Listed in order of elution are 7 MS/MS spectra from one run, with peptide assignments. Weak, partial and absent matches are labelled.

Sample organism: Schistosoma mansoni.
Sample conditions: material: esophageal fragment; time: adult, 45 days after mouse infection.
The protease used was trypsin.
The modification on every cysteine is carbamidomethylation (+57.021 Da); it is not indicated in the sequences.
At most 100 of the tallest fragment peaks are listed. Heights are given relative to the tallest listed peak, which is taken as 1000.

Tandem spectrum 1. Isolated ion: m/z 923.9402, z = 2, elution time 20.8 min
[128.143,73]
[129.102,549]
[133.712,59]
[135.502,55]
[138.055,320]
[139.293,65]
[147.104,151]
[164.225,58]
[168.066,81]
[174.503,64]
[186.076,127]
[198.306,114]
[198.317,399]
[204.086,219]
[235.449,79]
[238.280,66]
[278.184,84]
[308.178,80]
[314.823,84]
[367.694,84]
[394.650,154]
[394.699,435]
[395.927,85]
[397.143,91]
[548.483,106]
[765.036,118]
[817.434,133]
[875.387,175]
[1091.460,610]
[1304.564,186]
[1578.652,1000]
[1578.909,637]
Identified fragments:
129.102	y1-H2O
875.387	y8
1091.460	y10
1304.564	y12
Interpretation: VKDSLNVSESTSNDHSK, probability 60%

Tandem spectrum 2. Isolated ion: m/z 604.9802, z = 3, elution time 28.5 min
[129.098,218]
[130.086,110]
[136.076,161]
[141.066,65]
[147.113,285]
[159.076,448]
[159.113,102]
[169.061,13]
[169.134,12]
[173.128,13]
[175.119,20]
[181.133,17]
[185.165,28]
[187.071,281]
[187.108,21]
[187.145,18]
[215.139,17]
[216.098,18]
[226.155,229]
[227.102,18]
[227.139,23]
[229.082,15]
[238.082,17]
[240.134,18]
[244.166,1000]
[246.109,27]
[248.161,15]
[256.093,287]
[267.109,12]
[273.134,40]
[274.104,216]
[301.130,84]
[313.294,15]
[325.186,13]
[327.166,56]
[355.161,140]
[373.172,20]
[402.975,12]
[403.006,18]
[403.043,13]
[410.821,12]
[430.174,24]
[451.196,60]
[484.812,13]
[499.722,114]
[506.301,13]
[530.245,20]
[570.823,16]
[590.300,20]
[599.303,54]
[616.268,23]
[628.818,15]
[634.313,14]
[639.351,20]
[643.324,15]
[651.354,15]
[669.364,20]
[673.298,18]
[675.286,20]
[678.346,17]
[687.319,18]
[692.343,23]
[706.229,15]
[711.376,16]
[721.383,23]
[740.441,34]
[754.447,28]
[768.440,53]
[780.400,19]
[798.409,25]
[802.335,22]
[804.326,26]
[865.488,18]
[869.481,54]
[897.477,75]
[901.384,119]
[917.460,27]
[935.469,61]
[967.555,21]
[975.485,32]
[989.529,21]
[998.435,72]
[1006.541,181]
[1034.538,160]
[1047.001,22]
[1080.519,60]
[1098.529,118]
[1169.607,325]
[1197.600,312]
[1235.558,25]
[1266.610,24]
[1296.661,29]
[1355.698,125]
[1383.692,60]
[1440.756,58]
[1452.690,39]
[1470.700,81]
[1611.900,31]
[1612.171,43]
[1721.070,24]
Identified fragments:
130.086	y1-NH3
136.076	imm Y
147.113	y1
159.076	a2
159.113	internal SV-CO
169.061	b2-H2O
187.071	b2
187.108	internal SV
216.098	internal QS
226.155	y2-H2O
227.139	y2-NH3
244.166	y2
246.109	a3
256.093	b3-H2O
267.109	internal HE
273.134	internal YH-CO
274.104	b3
301.130	internal YH
325.186	internal PVQ
355.161	b4-H2O
373.172	b4
430.174	internal YHE
506.301	y9²⁺
530.245	b9²⁺
570.823	y10²⁺
599.303	p-NH3³⁺
639.351	y11²⁺
673.298	b6
692.343	b12²⁺
754.447	y7
802.335	b7
1440.756	y12
1452.690	b13-H2O
1470.700	b13
Interpretation: DASVYHETRPVQSVPK, probability 99%
Apparently also in the isolation window: VIPPEEGGCPR (2+), giving y1 175.119, y6 675.286, y7 804.326, y8 901.384, y9 998.435

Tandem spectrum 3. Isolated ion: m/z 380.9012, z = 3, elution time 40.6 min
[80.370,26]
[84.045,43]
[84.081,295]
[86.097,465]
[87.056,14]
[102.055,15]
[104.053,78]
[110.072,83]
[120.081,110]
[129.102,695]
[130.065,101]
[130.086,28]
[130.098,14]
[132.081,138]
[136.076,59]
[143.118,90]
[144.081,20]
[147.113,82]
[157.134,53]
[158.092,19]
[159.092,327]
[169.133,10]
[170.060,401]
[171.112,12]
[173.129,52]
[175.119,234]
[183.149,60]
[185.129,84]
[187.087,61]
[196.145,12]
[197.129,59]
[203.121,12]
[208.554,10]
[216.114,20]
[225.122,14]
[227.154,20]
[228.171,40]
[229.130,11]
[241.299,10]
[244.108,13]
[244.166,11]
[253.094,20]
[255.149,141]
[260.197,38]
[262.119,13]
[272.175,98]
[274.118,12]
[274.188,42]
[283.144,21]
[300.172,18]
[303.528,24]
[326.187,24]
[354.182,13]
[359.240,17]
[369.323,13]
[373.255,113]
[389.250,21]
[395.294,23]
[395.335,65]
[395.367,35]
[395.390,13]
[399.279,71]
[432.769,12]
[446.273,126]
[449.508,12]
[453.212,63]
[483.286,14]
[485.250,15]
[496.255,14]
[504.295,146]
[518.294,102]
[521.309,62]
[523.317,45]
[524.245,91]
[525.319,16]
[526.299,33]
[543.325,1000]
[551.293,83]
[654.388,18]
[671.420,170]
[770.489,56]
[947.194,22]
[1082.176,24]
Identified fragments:
84.081	imm K-NH3
86.097	imm L/I
158.092	y1-NH3
159.092	imm W
175.119	y1
229.130	y2-NH3
272.175	a2
300.172	b2
359.240	y3
446.273	y4
525.319	y5-H2O
526.299	y5-NH3
543.325	y5
654.388	y6-NH3
671.420	y6
770.489	y7
Interpretation: WLAVKPSLAR, probability 99%
Apparently also in the isolation window: SLHDAIMVVR (3+), giving y2 274.188, y3 373.255, b4 453.212, y4 504.295, b5 524.245

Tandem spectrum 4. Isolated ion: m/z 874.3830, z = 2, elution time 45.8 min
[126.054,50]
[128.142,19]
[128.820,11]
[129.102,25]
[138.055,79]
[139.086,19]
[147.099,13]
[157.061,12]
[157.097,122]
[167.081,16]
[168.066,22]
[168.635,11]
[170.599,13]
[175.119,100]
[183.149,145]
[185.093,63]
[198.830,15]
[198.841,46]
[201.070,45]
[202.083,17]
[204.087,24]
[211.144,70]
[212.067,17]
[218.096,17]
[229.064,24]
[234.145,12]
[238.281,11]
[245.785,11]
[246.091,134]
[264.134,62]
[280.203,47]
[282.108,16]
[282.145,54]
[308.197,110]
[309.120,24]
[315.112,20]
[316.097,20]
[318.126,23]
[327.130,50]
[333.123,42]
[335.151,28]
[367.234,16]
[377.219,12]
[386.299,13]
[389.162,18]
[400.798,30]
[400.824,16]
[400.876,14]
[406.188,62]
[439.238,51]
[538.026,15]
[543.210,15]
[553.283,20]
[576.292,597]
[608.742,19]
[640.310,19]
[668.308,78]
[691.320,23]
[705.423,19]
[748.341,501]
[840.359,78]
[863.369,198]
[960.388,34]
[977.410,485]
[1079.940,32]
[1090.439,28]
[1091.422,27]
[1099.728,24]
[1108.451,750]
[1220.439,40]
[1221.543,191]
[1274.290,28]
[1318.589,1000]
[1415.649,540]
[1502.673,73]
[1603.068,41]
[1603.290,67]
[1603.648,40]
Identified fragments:
157.097	internal SP-CO
167.081	internal SP-H2O
175.119	y1
183.149	internal PI-CO
185.093	internal SP
202.083	internal NS
211.144	internal PI
218.096	a2
229.064	b2-NH3
246.091	b2
264.134	internal SPP-H2O
282.145	internal SPP
308.197	internal PPI
315.112	b3-H2O
316.097	b3-NH3
318.126	y2-NH3
333.123	b3
335.151	y2
389.162	y3-NH3
406.188	y3
439.238	internal PPIM
553.283	internal PPIMN
576.292	y5
640.310	b6
668.308	internal PPIMND
691.320	y6
748.341	y7
863.369	y8
960.388	y9-NH3
977.410	y9
1090.439	y10-H2O
1091.422	y10-NH3
1108.451	y10
1221.543	y11
1318.589	y12
1415.649	y13
1502.673	y14
Interpretation: MNSPPIMNDGDGLACR, probability 99%

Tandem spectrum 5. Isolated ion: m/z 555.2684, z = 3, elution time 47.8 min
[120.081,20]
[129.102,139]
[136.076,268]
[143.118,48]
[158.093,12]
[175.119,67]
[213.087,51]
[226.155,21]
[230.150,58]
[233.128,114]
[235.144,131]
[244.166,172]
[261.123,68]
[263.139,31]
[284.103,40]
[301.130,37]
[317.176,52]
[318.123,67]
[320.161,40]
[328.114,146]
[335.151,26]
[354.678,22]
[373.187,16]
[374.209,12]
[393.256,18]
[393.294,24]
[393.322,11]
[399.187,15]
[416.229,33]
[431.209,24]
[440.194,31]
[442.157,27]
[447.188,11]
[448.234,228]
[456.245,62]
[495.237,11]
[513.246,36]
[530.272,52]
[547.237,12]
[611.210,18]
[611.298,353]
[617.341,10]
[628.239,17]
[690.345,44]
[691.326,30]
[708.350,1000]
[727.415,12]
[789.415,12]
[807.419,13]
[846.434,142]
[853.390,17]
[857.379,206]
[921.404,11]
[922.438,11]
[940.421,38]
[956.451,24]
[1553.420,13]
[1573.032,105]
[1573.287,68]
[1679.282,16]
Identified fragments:
136.076	imm Y
158.093	y1-NH3
175.119	y1
213.087	internal PD
230.150	b2
233.128	internal PY-CO
261.123	internal PY
301.130	internal WN
318.123	y2-NH3
328.114	internal PDD
335.151	y2
354.678	y5²⁺
374.209	internal PYL
416.229	b3
431.209	y3-NH3
442.157	internal NPDD
448.234	y3
513.246	b4-NH3
530.272	b4
611.298	y4
691.326	y5-NH3
708.350	y5
807.419	y6
857.379	b7
922.438	y7
956.451	b8
Interpretation: TKWNPDDVPYLCR, probability 98%
Apparently also in the isolation window: VYGVSFPDPK (2+), giving y2 244.166, b2 263.139, b3 320.161, y4 456.245, y6 690.345, y7 789.415, y8 846.434

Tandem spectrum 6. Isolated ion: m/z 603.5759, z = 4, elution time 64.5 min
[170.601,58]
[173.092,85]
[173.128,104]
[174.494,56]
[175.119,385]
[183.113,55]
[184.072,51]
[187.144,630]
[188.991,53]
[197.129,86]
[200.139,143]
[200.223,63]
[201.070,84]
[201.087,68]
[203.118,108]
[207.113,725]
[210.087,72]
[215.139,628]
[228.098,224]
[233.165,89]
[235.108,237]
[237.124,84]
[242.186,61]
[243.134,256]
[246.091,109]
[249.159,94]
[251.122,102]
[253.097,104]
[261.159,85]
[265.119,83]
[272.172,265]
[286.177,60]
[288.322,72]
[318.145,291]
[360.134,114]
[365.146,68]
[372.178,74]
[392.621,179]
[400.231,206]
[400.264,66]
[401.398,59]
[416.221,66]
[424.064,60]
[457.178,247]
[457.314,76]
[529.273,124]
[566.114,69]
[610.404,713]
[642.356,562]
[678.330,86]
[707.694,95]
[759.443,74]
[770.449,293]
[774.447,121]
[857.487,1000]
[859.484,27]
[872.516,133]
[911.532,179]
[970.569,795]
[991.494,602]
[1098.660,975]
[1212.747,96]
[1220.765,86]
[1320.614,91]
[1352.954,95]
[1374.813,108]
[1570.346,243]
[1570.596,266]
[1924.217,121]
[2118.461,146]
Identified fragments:
175.119	y1
228.098	b3-H2O
272.172	y2
286.177	internal LAT
360.134	internal MNN
400.231	y3
457.314	internal KLSK
529.273	y4
642.356	y5
770.449	y6
857.487	y7
970.569	y8
1098.660	y9
1374.813	y11
Interpretation: GTSFMNNLATYIKLSKIEQPR, probability 99%

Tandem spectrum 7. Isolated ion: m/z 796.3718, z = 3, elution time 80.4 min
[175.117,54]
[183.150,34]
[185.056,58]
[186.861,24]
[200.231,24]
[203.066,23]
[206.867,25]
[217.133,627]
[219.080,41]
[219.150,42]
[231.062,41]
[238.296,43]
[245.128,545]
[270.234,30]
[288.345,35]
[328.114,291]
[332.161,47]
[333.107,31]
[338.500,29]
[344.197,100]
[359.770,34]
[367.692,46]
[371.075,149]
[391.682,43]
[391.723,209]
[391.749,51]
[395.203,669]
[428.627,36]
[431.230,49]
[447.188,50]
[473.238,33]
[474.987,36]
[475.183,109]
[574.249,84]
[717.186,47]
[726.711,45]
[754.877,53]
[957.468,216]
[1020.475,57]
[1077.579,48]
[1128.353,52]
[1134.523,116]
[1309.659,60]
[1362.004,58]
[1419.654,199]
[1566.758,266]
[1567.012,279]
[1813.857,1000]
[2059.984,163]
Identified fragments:
175.117	y1
203.066	a2
217.133	internal PF-CO
219.080	internal SM
231.062	b2
245.128	internal PF
328.114	b3
332.161	internal SPF
344.197	internal PFV
395.203	y3
431.230	internal PFVS
447.188	a4
475.183	b4
574.249	b5
754.877	y12²⁺
1020.475	y8-NH3
1134.523	y9-NH3
1813.857	y15
2059.984	y17
Interpretation: DDPFVSMSPFLNELERDYGR, probability 90%